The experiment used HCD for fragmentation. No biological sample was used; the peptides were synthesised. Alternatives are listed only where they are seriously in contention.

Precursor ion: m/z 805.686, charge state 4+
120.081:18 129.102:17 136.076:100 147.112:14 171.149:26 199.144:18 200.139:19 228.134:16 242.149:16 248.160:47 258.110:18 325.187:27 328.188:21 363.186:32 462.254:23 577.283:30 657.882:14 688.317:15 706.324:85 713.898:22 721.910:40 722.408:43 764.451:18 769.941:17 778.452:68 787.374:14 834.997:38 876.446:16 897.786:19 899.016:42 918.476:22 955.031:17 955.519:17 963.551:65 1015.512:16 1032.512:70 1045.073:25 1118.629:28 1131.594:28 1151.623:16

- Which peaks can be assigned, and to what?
  y1-H2O at 129.102, immonium Y at 136.076, y1 at 147.112, a2 at 171.149, b2 at 199.144, int(VQ-CO) at 200.139, int(VQ) at 228.134, int(QI) at 242.149, y2 at 248.160, int(QE) at 258.110, int(PVQ) at 325.187, b3 at 328.188, y3 at 363.186, y4 at 462.254, y5 at 577.283, b12++ at 657.882, y6-H2O at 688.317, y6 at 706.324, b13++ at 721.910, b13++ M+1 at 722.408, b14-NH3++ at 769.941, b14++ at 778.452, y7-H2O at 787.374, b15++ at 834.997, b16++ at 899.016, y8 at 918.476, b17-NH3++ at 955.031, b17++ at 963.551, y9 at 1032.512, b18++ at 1045.073, b10 at 1118.629, y10 at 1131.594, b20++ at 1151.623

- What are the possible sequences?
  VVEILHKNNAPVQILQEYVNLVEDVDTK (confident)

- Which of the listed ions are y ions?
  y1, y2, y3, y4, y5, y6, y8, y9 and y10.